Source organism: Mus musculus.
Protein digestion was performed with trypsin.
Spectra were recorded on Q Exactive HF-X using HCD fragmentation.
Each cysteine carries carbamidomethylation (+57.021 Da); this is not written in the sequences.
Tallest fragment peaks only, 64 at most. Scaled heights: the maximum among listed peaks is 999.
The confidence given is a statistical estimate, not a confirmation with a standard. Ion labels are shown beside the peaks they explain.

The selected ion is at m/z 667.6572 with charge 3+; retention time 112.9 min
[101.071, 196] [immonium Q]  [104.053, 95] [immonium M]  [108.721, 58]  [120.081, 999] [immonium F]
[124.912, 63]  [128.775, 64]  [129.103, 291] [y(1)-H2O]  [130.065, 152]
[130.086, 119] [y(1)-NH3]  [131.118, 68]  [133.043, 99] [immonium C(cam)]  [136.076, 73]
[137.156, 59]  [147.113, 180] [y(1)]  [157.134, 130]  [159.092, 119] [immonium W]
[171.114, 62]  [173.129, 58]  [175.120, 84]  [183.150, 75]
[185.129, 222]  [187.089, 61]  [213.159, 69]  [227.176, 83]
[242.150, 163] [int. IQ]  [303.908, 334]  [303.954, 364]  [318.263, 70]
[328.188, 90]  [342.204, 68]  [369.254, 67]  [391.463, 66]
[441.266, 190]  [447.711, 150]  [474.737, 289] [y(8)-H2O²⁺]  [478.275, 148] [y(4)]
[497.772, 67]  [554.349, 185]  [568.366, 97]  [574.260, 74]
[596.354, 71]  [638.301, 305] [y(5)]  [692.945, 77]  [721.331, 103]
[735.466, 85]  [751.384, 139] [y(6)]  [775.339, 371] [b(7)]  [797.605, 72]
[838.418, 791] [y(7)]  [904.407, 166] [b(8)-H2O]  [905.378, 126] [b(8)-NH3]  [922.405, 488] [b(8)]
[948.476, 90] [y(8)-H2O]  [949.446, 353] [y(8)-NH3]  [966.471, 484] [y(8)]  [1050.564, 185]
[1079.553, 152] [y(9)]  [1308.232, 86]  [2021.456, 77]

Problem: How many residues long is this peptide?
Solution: Residue count: 17.

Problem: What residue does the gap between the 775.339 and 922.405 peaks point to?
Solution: The step is 147.066; phenylalanine (F) has residue mass 147.068 and matches it.

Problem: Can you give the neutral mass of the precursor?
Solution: That works out to 1999.950 Da: (m/z − 1.00728) × 3.

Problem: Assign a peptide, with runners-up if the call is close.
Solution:
- NSKDGSWFIQSLCSMLK (almost certain)

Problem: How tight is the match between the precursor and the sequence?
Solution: The calculated value is m/z 667.6571, and the resulting error is +0.1 ppm.

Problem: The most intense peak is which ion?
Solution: m/z 120.081: immonium F, the immonium ion of phenylalanine.

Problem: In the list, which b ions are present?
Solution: b7 and b8.

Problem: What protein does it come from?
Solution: Caspase-3 (Casp3, P70677), residues 208 to 224.